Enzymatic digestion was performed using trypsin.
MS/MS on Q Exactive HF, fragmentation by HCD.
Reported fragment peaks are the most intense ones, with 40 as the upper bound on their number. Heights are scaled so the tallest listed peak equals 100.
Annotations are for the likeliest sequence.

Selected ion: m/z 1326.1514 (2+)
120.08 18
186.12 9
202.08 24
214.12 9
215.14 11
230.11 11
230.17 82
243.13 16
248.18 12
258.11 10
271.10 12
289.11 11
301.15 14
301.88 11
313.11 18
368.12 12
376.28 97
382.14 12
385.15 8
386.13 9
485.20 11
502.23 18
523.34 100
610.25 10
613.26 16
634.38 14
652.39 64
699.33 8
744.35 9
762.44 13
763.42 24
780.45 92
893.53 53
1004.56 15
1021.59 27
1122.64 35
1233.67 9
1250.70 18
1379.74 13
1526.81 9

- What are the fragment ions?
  {"120.08": "imm. F", "186.12": "internal NV-CO", "202.08": "internal SN", "214.12": "internal NV", "215.14": "a2", "230.11": "internal QT", "230.17": "cleaved tag", "243.13": "b2", "258.11": "internal EQ", "271.10": "internal SSN-H2O", "289.11": "internal SSN", "301.15": "internal SNV", "376.28": "y1", "382.14": "internal FSM[+15.9949]", "523.34": "y2", "634.38": "y3-H2O", "652.39": "y3", "744.35": "b8", "762.44": "y4-H2O", "763.42": "y4-NH3", "780.45": "y4", "893.53": "y5", "1004.56": "y6-NH3", "1021.59": "y6", "1122.64": "y7", "1233.67": "y8-NH3", "1250.70": "y8", "1379.74": "y9", "1526.81": "y10"}

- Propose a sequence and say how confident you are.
  IEGGSSNVFSM[+15.9949]FEQTQIQEFK[+229.1629], 99%

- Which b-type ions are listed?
  b2 and b8.

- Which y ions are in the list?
  y1, y2, y3, y4, y5, y6, y7, y8, y9 and y10.

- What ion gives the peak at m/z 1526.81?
  At m/z 1526.81: y10, corresponding to the last 10 residues (FEQTQIQEFK), charge 1+.